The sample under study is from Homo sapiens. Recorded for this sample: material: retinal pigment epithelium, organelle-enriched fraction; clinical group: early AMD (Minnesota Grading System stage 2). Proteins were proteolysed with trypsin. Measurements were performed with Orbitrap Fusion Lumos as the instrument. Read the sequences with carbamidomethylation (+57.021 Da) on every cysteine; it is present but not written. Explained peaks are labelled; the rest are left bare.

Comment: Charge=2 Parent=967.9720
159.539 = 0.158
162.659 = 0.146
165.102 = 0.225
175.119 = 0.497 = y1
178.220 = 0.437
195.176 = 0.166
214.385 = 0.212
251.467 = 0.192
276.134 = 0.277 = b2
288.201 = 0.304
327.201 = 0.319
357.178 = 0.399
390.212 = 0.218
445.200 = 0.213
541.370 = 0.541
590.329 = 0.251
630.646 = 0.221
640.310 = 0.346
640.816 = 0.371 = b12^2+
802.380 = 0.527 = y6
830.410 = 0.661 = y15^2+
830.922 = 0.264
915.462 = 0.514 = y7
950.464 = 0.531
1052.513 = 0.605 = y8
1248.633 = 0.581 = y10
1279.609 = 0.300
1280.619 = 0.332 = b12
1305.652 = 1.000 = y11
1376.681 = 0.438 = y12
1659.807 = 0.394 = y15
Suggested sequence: FQGPEAGPVHLFTTYDR
Confidence in the match: secure
Not ruled out: -
PTMs: none | Calculated mass: 1933.9323 Da | Error: -1.5 ppm | Bond coverage: 9 of 16 | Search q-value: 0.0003 | Taxon: Homo sapiens